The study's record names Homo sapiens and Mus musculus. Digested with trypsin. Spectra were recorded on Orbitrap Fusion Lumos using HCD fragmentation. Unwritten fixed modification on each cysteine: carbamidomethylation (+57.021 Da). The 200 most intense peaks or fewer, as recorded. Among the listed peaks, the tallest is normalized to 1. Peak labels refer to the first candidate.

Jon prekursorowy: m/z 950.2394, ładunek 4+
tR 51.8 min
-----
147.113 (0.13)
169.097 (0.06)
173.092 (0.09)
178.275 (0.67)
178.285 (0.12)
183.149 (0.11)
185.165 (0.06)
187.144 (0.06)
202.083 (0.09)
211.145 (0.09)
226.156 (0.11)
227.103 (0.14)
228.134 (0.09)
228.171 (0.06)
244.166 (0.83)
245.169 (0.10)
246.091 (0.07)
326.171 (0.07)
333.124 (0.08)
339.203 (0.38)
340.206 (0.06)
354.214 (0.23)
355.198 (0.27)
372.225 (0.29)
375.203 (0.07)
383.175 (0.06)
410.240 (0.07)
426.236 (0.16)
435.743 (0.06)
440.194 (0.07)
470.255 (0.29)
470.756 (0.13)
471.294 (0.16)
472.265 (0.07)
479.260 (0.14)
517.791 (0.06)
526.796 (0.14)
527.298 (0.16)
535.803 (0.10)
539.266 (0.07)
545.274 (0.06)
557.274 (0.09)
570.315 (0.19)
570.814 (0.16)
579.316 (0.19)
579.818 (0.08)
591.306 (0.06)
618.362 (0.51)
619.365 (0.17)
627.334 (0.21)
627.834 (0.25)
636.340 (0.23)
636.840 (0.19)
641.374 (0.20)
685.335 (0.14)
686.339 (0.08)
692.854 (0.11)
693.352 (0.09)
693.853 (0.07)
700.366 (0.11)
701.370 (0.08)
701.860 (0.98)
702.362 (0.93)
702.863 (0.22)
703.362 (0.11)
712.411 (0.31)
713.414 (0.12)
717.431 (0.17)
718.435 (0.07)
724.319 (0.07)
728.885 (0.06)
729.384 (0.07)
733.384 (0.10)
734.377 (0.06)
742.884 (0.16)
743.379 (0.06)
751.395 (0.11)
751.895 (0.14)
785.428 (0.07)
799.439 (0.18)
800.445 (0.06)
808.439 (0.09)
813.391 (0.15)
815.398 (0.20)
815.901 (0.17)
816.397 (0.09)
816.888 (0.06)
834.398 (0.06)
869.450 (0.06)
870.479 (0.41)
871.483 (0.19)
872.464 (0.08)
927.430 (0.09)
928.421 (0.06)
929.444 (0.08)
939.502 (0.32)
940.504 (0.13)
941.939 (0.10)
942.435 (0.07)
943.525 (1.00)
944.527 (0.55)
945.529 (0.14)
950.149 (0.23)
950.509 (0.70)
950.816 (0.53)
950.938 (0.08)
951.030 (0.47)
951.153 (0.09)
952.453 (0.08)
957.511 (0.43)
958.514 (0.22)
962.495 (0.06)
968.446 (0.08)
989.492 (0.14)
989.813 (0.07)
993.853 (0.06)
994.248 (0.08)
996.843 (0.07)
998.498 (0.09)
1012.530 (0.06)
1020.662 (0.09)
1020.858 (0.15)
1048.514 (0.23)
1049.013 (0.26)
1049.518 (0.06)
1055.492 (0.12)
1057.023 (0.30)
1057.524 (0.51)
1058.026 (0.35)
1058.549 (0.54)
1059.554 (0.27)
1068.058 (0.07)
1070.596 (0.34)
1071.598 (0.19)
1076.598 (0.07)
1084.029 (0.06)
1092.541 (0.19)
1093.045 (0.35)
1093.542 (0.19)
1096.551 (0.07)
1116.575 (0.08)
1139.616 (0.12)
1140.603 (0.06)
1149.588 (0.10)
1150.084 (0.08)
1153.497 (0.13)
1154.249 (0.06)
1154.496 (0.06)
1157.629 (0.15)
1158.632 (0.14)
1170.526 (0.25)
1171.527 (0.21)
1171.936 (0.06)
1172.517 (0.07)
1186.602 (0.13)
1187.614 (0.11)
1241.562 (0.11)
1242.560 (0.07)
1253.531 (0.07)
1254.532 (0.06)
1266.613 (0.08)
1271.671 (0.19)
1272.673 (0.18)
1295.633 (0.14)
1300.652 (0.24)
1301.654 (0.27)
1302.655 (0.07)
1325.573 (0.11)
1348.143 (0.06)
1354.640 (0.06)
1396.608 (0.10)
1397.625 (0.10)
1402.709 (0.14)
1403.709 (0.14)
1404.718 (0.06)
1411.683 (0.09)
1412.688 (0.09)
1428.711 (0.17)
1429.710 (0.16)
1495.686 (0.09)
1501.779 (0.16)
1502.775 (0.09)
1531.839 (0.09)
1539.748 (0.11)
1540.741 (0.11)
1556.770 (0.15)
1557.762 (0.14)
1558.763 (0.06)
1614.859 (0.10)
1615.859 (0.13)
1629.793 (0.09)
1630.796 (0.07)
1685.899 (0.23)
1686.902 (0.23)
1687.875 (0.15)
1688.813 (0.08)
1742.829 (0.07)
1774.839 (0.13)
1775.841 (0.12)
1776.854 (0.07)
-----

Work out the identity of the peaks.
mz,ion
147.113,y1 +K
244.166,y2 +P
372.225,y3 +Q
471.294,y4 +V
618.362,y5 +F
717.431,y6 +V
943.525,y8 +PE
472.265,y8++
1058.549,y9 +D
1186.602,y10 +Q
1300.652,y11 +N
1428.711,y12 +Q
1556.770,y13 +Q
1774.839,y15 +SM
1057.023,y18++ +PLQ
1092.541,y19++ +A
173.092,b2 +TA
641.374,b7
712.411,b8 +A
799.439,b9 +S
870.479,b10 +A
435.743,b10++
957.511,b11 +S
479.260,b11++
1070.596,b12 +L
535.803,b12++
1157.629,b13 +S
579.316,b13++
1271.671,b14 +N
636.340,b14++
1402.709,b15 +M
701.860,b15++
1501.779,b16 +V
751.395,b16++
1614.859,b17 +L
1685.899,b18 +A
226.156,y2-H2O
354.214,y3-H2O
355.198,y3-NH3
1411.683,y12-NH3
1539.748,y13-NH3
1048.514,y18-NH3++
1084.029,y19-NH3++
939.502,b11-H2O
470.255,b11-H2O++
526.796,b12-H2O++
1139.616,b13-H2O
1140.603,b13-NH3
570.315,b13-H2O++
627.334,b14-H2O++
692.854,b15-H2O++
742.884,b16-NH3++
169.097,internal AP
183.149,internal PL-CO
202.083,internal SN
211.145,internal PL
227.103,internal PE
228.134,internal VQ
246.091,internal NM
326.171,internal PEV
333.124,internal SNM
339.203,internal PLQ
375.203,internal FVQ
410.240,internal APLQ
426.236,internal PLQS
557.274,internal PLQSM
685.335,internal PLQSMQ
700.366,internal PEVFVQ
245.169,y2 isotope
340.206,internal PLQ isotope
470.756,b11-H2O++ isotope
527.298,b12-H2O++ isotope
570.814,b13-H2O++ isotope
579.818,b13++ isotope
619.365,y5 isotope
627.834,b14-H2O++ isotope
636.840,b14++ isotope
686.339,internal PLQSMQ isotope
693.352,b15-H2O++ isotope
693.853,b15-H2O++ 2nd isotope
701.370,internal PEVFVQ isotope
702.362,b15++ isotope
702.863,b15++ 2nd isotope
703.362,b15++ 3rd isotope
713.414,b8 isotope
718.435,y6 isotope
743.379,b16-NH3++ isotope
751.895,b16++ isotope
800.445,b9 isotope
871.483,b10 isotope
940.504,b11-H2O isotope
944.527,y8 isotope
945.529,y8 2nd isotope
958.514,b11 isotope
1049.013,y18-NH3++ isotope
1049.518,y18-NH3++ 2nd isotope
1057.524,y18++ isotope
1058.026,y18++ 2nd isotope
1059.554,y9 isotope
1071.598,b12 isotope
1093.045,y19++ isotope
1093.542,y19++ 2nd isotope
1158.632,b13 isotope
1187.614,y10 isotope
1272.673,b14 isotope
1301.654,y11 isotope
1302.655,y11 2nd isotope
1403.709,b15 isotope
1404.718,b15 2nd isotope
1412.688,y12-NH3 isotope
1429.710,y12 isotope
1502.775,b16 isotope
1540.741,y13-NH3 isotope
1557.762,y13 isotope
1558.763,y13 2nd isotope
1615.859,b17 isotope
1686.902,b18 isotope
1775.841,y15 isotope
1776.854,y15 2nd isotope

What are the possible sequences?
TAAARVAASASLSNMVLAPLQSMQQNQDPEVFVQPK (near certain)